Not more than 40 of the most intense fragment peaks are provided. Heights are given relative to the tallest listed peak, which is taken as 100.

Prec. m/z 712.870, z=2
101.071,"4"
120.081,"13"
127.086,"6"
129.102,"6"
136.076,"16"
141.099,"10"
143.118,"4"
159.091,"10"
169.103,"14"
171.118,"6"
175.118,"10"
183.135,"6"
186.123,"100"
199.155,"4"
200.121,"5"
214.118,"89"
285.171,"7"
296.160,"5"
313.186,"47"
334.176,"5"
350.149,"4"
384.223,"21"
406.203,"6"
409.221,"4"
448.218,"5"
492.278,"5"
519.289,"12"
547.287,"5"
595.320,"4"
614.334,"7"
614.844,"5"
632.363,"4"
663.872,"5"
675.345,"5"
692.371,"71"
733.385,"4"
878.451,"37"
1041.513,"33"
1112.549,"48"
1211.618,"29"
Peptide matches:
  NVVAYWPSVSFR (firm)
PTMs: none | Elemental formula: C68H97N17O17 | Calculated mass: 1423.7248 Da | Intensity explained: 84% | Bond coverage: 8 of 11 | Neutral mass: 1423.725 Da | Order not fixed by the main ion series: N1-V2, S8-V9, S10-F11
Fragment assignments: y1 175.118 | y3 409.221 | y5 595.320 | y6 692.371 | y7 878.451 | y8 1041.513 | y9 1112.549 | y10 1211.618 | b2 214.118 | b3 313.186 | b4 384.223 | b5 547.287 | y6-NH3 675.345 | b3-NH3 296.160 | a2 186.123 | a5 519.289 | int VAY 334.176 | int YW 350.149 | immonium F 120.081 | immonium Y 136.076 | immonium W 159.091

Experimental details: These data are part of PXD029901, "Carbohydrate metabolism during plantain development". Taxon: Musa AAB Group. Protease for the digest: trypsin. MS instrument: Q Exactive.